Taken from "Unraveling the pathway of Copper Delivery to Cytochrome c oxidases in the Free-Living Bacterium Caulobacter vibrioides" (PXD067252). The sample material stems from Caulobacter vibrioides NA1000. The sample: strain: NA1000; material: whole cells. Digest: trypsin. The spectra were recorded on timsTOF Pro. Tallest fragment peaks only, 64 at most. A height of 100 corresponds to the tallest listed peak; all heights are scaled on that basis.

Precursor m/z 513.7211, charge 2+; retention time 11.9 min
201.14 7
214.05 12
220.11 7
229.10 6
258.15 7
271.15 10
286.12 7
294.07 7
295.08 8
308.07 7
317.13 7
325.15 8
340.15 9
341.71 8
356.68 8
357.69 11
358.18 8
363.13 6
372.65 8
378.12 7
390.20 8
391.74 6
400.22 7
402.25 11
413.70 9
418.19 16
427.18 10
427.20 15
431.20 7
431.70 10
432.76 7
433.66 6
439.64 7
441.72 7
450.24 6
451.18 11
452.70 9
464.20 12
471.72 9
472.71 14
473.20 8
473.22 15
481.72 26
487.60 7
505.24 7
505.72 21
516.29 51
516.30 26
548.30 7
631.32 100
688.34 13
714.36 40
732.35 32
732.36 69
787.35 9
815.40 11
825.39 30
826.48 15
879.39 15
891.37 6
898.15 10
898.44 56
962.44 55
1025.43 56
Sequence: M[Oxidation]M[Oxidation]TDNNIR
Certainty: 99%
Chemical formula: C38H67N13O16S2 | Theoretical neutral mass: 1025.4270 Da | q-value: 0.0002 | Taxon: Caulobacter vibrioides | Order taken from the database: N6-R8
Peak annotations: 631.32: y5; 732.36: y6; 516.29: y4; 714.36: y6-H2O; 481.72: prec-CH4SO++; 879.39: y7; 357.69: y6-H2O++; 815.40: y7-CH4SO; 402.25: y3; 295.08: b2; 358.18: y6-NH3++; 378.12: b3-H2O; 431.20: y7-H2O++